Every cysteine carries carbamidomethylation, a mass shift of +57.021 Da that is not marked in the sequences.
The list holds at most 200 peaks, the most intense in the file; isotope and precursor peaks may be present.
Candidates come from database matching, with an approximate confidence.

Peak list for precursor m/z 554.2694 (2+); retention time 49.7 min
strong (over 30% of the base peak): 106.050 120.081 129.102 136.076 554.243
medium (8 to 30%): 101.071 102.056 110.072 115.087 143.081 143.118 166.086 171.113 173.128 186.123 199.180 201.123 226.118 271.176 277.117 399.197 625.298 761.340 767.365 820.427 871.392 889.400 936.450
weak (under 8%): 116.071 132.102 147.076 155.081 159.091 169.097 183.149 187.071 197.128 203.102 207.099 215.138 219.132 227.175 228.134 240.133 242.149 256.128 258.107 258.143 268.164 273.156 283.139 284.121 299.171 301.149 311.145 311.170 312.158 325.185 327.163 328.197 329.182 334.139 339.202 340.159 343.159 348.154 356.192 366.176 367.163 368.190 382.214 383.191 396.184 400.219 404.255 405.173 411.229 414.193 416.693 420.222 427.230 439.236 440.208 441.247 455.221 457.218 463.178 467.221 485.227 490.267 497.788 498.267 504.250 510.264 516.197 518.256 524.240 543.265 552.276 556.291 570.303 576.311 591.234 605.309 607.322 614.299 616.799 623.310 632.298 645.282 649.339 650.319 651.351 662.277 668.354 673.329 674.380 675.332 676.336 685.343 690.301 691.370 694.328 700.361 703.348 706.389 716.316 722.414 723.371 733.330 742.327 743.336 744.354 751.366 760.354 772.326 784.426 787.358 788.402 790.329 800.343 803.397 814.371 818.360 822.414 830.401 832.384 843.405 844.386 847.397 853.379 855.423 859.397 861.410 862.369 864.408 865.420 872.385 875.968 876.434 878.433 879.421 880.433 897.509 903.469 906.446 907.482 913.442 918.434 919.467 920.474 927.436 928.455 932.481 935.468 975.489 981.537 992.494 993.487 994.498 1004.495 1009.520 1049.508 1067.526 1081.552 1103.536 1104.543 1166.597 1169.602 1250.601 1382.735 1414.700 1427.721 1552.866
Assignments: y1 +S 106.050 | y2 +I 219.132 | y6 623.310 | b2 +AA 143.081 | b4 +GV 299.171 | b5 +G 356.192 | b6 +E 485.227 | b7 +F 632.298 | b8 +E 761.340 | b9 +A 832.384 | b10 +G 889.400 | y2-H2O 201.123 | y3-H2O 258.143 | y4-H2O 329.182 | b6-H2O 467.221 | b7-H2O 614.299 | b8-H2O 743.336 | b9-H2O 814.371 | b10-H2O 871.392 | a2 115.087 | a4 271.176 | a5 328.197 | a10 861.410 | int(AGV) 228.134 | int(AGI) 242.149 | int(EAG) 258.107 | int(GEF) 334.139 | int(GVGE) 343.159 | int(FEA) 348.154 | int(FEAG) 405.173 | int(GEFE) 463.178 | Imm-E 102.056 | Imm-F 120.081
Match: AAGVGEFEAGIS
Certainty: 0.99
Modifications: none; Chemical formula: C48H74N12O18; Theoretical neutral mass: 1106.5244 Da; Error: -0.1 ppm; Explained intensity: 25%; Bonds covered: 9 of 11; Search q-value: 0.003; Measured neutral mass: 1106.524 Da

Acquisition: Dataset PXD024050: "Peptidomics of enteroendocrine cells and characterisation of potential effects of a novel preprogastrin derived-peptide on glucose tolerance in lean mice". organism=Mus musculus. FACS-sorted cells or tissue homogenised in 6 M guanidine HCl, 80% acetonitrile precipitation, HLB µElution SPE, reduction and alkylation; nano-flow LC-MS/MS on Q Exactive Plus, data-dependent acquisition, PEAKS identification. These peptides were analyzed without prior protease digestion.